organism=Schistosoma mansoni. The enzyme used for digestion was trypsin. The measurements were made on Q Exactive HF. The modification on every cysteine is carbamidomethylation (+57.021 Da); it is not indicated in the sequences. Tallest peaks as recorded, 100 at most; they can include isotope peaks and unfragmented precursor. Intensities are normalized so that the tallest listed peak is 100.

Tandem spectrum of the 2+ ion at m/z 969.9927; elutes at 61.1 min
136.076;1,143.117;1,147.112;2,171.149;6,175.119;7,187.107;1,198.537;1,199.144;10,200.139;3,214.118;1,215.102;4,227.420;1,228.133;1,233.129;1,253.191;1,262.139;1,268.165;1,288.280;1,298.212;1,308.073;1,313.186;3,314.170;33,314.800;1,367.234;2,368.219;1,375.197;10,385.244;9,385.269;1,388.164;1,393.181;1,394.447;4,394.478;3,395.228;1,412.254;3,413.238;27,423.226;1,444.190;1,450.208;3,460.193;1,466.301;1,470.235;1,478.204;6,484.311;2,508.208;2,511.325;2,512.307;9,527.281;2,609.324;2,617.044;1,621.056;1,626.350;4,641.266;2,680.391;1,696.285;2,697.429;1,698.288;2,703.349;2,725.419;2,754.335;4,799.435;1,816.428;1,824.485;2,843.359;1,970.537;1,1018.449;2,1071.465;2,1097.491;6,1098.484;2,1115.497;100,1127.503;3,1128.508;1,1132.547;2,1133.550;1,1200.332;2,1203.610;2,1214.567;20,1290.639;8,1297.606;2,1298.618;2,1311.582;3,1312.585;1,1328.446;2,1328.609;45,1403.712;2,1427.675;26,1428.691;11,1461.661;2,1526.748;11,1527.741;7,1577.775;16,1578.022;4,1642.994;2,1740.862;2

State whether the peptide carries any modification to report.
No, there is none to report.

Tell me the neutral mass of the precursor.
The value is 1937.971 Da, the product of (m/z − 1.00728) and 2.

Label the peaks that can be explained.
- 136.076: imm(Y)
- 171.149: a(2)
- 175.119: y(1)
- 187.107: int. VD-CO
- 199.144: b(2)
- 214.118: int. VN
- 215.102: int. VD
- 298.212: int. VVV
- 313.186: int. VVN
- 314.170: b(3)
- 375.197: y(3)
- 385.244: a(4)
- 395.228: b(4)-H2O
- 412.254: int. VVVN
- 413.238: b(4)
- 484.311: a(5)
- 512.307: b(5)
- 725.419: b(7)
- 754.335: y(6)
- 824.485: b(8)
- 1018.449: y(8)
- 1097.491: y(9)-H2O
- 1115.497: y(9)
- 1214.567: y(10)
- 1311.582: y(11)-NH3
- 1312.585: y(11)-NH3 isotope
- 1328.609: y(11)
- 1427.675: y(12)
- 1526.748: y(13)
- 1527.741: y(13) isotope

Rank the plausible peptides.
#1 VVDVVVNVPTYYTDAER | high